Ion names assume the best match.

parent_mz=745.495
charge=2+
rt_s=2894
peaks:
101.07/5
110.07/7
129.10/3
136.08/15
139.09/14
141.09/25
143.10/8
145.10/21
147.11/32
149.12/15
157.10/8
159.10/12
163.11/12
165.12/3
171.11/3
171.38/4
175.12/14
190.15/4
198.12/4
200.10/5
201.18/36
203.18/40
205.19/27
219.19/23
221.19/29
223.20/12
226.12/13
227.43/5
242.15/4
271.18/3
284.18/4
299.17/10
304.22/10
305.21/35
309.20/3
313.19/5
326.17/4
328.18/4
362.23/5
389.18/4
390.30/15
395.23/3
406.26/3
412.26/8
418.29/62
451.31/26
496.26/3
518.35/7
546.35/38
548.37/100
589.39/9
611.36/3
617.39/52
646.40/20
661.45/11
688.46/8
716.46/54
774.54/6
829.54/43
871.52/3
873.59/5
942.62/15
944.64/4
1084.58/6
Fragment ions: 451.31 = y1, 548.37 = y2, 661.45 = y3, 774.54 = y4, 873.59 = y5, 944.64 = y6, 418.29 = b1, 546.35 = b2, 617.39 = b3, 716.46 = b4, 829.54 = b5, 942.62 = b6, 390.30 = a1, 518.35 = a2, 589.39 = a3, 688.46 = a4, 171.11 = int(AV), 200.10 = int(QA), 101.07 = imm(Q), 305.21 = tag ion
Candidates: {"[+304.2054]-LQAVLLPK[+304.2054]": "35%", "[+304.2054]-LQALVLPK[+304.2054]": "35%"}
Two adjacent residues could be the other way round.

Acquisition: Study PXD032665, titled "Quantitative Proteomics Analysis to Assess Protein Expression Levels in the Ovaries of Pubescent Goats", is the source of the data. The sample analysed here came from Capra hircus. The sample: strain: Anhui white goat; material: ovary; itraq mix: prepubertal and pubertal ovaries. Proteins were digested with trypsin. The measurements were made on Q Exactive HF.